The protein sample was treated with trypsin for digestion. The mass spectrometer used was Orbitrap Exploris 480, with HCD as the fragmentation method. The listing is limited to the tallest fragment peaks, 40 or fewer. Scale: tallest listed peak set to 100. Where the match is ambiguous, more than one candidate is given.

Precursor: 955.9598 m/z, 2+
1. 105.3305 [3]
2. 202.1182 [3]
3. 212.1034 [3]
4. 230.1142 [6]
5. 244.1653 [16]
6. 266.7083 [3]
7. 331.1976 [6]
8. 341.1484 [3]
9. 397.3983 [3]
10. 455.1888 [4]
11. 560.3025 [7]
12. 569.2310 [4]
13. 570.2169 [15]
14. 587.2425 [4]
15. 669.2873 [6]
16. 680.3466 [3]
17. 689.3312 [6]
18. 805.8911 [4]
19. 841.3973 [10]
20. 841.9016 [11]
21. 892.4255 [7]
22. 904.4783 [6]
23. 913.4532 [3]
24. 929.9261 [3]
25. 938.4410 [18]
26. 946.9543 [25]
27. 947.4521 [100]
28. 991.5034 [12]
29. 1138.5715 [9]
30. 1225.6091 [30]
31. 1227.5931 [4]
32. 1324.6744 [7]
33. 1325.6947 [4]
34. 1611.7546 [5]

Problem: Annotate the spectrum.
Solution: 244.1653 [y2 +PK]; 331.1976 [y3 +S]; 560.3025 [y6 +GAT]; 904.4783 [y9 +SKE]; 991.5034 [y10 +S]; 1138.5715 [y11 +F]; 1225.6091 [y12 +S]; 1324.6744 [y13 +V]; 805.8911 [y16++ +GND]; 841.3973 [y17++ +A]; 230.1142 [b2 +QT]; 587.2425 [b6]; 212.1034 [b2-H2O]; 341.1484 [b4-NH3]; 455.1888 [b5-NH3]; 569.2310 [b6-H2O]; 570.2169 [b6-NH3]; 669.2873 [b7-NH3]; 202.1182 [a2]; 946.9543 [prec-H2O++]; 947.4521 [prec-NH3++]; 841.9016 [y17++ isotope]

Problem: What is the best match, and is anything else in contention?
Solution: QTAGNDVSFSSKEGATSPK (prob. 99%)